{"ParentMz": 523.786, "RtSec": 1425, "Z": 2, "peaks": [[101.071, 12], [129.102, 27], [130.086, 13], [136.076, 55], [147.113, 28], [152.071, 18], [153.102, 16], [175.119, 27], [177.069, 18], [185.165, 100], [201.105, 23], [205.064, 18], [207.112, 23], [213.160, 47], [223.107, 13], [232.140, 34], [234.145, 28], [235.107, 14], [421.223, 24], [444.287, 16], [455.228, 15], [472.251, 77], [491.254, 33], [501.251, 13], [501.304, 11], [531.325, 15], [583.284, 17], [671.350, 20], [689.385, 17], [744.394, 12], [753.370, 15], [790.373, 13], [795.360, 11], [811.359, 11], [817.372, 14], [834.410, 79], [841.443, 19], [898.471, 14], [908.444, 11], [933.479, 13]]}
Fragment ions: immonium Q = 101.071 | y1-H2O = 129.102 | y1-NH3 = 130.086 | immonium Y = 136.076 | y1 = 147.113 | a2 = 185.165 | int YA-CO = 207.112 | b2 = 213.160 | int YA = 235.107 | y4-NH3 = 455.228 | y4 = 472.251 | y5-NH3 = 583.284 | y6 = 671.350 | y7 = 834.410 | y8 = 933.479
Top candidate: IVYAQPNNK (confidence 99%)
Molecular formula: C47H75N13O14
Calculated mass: 1045.5556 Da
Matched intensity: 55%
Measured neutral mass: 1045.557 Da
Order taken from the database: A4-Q5, P6-N8

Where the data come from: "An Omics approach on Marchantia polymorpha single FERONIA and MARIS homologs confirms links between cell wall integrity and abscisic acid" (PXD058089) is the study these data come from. Species sampled: Marchantia polymorpha. Conditions of this sample: run type: fraction series; material: thallus with rhizoids; pooled conditions: Tak-1, Tak-2, Mpfer-1, Mpmri-1; extract: strong cation exchange fractionation; fraction: SCX fraction 5. Protease for the digest: trypsin. The spectra come from Q Exactive Plus, and fragmentation was by HCD.